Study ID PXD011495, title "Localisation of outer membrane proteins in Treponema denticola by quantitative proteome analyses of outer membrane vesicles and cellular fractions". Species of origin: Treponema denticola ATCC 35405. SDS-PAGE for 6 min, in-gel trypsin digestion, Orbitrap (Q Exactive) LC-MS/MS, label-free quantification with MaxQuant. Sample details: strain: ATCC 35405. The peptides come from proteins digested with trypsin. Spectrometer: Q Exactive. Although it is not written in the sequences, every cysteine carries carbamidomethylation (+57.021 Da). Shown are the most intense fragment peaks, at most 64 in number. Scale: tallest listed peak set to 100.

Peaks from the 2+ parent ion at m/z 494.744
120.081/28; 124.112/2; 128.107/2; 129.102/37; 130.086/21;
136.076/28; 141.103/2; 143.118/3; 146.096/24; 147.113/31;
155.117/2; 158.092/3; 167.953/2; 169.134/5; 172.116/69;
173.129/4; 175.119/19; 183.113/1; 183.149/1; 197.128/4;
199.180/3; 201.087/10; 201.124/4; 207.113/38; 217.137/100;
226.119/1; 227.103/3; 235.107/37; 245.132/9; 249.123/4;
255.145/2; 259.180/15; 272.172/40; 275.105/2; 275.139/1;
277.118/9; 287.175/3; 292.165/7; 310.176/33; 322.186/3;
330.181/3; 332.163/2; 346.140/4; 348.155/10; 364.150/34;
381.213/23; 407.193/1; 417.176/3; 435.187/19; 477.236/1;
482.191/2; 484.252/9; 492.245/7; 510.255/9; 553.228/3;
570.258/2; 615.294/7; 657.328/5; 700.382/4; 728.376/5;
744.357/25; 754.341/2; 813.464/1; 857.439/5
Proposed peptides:
#1 MLSFEAYK (99%)
Mods: none
Elemental formula: C46H69N9O13S
Theoretical neutral mass: 987.4736 Da
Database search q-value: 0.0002
Protein match: Tyrosine--tRNA ligase (tyrS, Q73PD8)
Protein's organism: Treponema denticola
Annotated peaks:
ion	m/z
immonium F	120.081
y1-H2O	129.102
y1-NH3	130.086
immonium Y	136.076
y1	147.113
internal LS-CO	173.129
internal LS-H2O	183.113
internal EA	201.087
internal LS	201.124
internal SF-CO	207.113
a2	217.137
internal SF	235.107
b2	245.132
internal FE-CO	249.123
internal FE	277.118
y2-H2O	292.165
y2	310.176
b3	332.163
internal SFE-H2O	346.140
internal FEA	348.155
internal SFE	364.150
y3	381.213
internal SFEA	435.187
internal LSFE	477.236
y4-H2O	492.245
y4	510.255
y5	657.328
y6	744.357
y7	857.439